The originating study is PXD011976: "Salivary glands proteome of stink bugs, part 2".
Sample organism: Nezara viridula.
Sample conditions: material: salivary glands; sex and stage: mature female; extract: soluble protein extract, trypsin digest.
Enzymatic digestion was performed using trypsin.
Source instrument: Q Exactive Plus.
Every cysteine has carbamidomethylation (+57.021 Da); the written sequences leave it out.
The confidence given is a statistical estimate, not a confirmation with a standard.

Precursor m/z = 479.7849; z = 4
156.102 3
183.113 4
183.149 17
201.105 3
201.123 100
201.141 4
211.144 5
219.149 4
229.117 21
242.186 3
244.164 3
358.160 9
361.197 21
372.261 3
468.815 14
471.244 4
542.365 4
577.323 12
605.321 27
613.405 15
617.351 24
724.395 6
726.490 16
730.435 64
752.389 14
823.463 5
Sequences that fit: {"RFGPFFVEPIIAGLKPK": "99%"}
PTMs: none | Calculated mass: 1915.1084 Da | Precursor error: +1.1 ppm | Bonds covered: 9 of 16 | Species: Nezara viridula | Measured neutral mass: 1915.110 Da
Ions assigned:
m/z 244.164: y2
m/z 372.261: y3
m/z 542.365: y5
m/z 613.405: y6
m/z 726.490: y7
m/z 468.815: y9++
m/z 361.197: b3
m/z 605.321: b5
m/z 752.389: b6
m/z 577.323: a5
m/z 724.395: a6